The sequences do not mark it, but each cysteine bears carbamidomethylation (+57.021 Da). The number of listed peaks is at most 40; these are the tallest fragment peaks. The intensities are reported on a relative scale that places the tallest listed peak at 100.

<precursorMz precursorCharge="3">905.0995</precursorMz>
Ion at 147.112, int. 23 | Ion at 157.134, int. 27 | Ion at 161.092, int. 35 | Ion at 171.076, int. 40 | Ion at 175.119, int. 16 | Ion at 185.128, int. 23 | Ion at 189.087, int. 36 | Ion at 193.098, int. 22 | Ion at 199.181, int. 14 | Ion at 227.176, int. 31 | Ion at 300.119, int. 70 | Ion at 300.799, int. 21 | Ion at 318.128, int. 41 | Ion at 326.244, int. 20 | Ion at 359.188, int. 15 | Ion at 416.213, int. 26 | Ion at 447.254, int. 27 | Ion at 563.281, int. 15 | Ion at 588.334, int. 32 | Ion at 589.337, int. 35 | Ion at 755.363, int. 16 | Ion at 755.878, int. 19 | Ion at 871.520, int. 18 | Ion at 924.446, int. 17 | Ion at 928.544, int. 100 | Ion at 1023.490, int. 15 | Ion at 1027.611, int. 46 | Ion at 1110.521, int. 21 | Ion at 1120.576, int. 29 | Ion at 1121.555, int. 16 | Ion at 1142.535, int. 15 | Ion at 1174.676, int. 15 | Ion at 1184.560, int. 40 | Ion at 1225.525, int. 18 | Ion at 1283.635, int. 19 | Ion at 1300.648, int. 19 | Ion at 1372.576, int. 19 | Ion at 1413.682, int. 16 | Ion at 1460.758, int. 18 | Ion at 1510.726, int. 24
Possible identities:
#1 TSELNLDQFHDKTPYTIM(+15.99)FGPDK 90%
Calculated mass: 2712.2741 Da
Precursor mass error: +0.9 ppm
Bonds covered: 9 of 22
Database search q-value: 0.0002
Source protein: Calnexin (Canx, P35565)
Protein positions: 172-194
Residues the ladder does not order: T1-S2, L4-D11, K12-T13, P14-Y15, T16-M18, P21-D22
Matched peaks:
300.119 b3-18
318.128 b3
1184.560 y10
171.076 b2-18
189.087 b2
161.092 a2
416.213 y4
1510.726 y13-18
147.112 y1
924.446 y8
1413.682 y12
755.363 b7-18
563.281 y5
359.188 y3

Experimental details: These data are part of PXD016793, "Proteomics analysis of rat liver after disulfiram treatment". The sample originates from Rattus norvegicus. Sample conditions: strain: Sprague-Dawley; material: liver; treatment: none (standard diet alone); dose: 0 mg/kg body weight; medium: standard diet; time: 12 weeks. The peptides come from proteins digested with trypsin. The peptide ions were fragmented by HCD; the mass spectrometer was Q Exactive.